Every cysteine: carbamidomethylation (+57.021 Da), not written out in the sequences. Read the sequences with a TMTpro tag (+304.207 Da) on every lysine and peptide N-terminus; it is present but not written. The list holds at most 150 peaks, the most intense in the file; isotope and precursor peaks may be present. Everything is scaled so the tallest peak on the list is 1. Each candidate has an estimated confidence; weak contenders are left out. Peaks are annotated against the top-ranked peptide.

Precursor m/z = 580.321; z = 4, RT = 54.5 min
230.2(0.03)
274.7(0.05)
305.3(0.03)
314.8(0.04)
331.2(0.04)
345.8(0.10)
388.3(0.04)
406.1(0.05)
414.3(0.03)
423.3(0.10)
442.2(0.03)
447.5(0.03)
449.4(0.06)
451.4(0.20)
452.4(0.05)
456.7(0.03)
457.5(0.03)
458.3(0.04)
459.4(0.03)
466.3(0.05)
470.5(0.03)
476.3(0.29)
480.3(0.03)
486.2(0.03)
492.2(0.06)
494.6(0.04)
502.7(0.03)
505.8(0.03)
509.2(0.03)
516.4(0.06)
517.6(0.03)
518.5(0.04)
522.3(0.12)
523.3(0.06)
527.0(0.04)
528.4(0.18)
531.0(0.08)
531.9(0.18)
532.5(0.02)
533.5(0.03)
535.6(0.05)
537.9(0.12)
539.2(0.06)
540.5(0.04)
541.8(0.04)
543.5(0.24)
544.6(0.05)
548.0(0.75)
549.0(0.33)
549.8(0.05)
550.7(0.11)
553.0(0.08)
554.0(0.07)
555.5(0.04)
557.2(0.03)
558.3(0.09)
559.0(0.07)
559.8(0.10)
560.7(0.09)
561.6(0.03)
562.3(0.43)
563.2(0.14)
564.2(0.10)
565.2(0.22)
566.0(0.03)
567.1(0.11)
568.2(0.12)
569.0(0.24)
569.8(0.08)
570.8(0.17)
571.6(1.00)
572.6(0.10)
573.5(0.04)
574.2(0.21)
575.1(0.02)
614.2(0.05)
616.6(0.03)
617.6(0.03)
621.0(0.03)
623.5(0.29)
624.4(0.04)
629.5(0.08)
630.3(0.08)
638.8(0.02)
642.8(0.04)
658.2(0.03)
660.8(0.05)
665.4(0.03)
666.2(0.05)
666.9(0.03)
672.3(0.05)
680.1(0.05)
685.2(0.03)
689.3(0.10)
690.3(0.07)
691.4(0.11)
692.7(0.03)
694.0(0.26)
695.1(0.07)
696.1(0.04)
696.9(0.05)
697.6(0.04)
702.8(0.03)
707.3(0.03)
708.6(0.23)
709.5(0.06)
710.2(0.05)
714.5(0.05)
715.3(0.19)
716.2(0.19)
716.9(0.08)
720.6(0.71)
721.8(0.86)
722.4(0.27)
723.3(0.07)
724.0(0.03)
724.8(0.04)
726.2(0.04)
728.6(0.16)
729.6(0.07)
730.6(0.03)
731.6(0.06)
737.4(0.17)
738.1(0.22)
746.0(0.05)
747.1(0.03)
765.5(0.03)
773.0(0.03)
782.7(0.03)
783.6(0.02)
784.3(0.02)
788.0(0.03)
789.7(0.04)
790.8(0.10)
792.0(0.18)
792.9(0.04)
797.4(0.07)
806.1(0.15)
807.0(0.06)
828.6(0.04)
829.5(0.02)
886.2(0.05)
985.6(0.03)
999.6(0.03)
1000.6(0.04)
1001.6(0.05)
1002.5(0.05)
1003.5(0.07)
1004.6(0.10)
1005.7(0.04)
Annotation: 451.4 y1 +K; 708.6 y3 +QE; 423.3 y4²⁺ +H; 531.0 y6²⁺ +QS; 630.3 b10²⁺; 694.0 b11²⁺ +Q; 737.4 b12²⁺ +S; 806.1 b13²⁺ +H; 537.9 b13³⁺; 623.5 b15³⁺ +QE; 562.3 y2-H2O; 691.4 y3-NH3; 728.6 b12-H2O²⁺; 452.4 y1 isotope; 563.2 y2-H2O isotope; 709.5 y3 isotope
Peptide call: SRPLATGPSSQSHQEK, probability 99%
Modified residues: only the fixed ones
Formula: C86[13C]14H166N26[15N]4O32
Share of listed intensity explained: 18%
Cleavages seen: 5 of 15
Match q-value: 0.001
From protein: BRCA1-A complex subunit RAP80 (UIMC1, Q96RL1)
Organism: Homo sapiens
Order not fixed by the main ion series: S1-S10, Q14-E15

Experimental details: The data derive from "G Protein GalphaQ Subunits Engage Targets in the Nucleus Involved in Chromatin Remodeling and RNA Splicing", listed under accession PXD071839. Sample: Homo sapiens. Proximity labeling screen to identify signaling partners of the G protein alpha subunit Galphaq in HEK293A cells using TurboID fused to wild-type or constitutively active (Q209L) Galphaq, with a plasma membrane-targeted TurboID-CaaX as a non-specific control, each in triplicate. Biotinylated proteins were captured by streptavidin and quantified by TMT10plex multiplexed LC-MS/MS. Biotin labeling (500 µM, 1 h), streptavidin pulldown, on-bead trypsin digestion, TMT10plex labeling, high-pH reversed-phase fractionation into 8 fractions; nano-LC C18 on Orbitrap Fusion with multinotch SPS-MS3; Proteome Discoverer 2.4. Conditions of this sample: strain: HEK293A; material: cells; extract: streptavidin pulldown of biotinylated proteins; multiplexed conditions: Galphaq(Q209L)-TurboID, Galphaq(wild type)-TurboID, TurboID-CaaX control. Proteins were subjected to digestion with trypsin. Note that the data were acquired on Orbitrap Fusion with CID fragmentation. Fragments were measured at unit resolution, so match them within 0.5 m/z.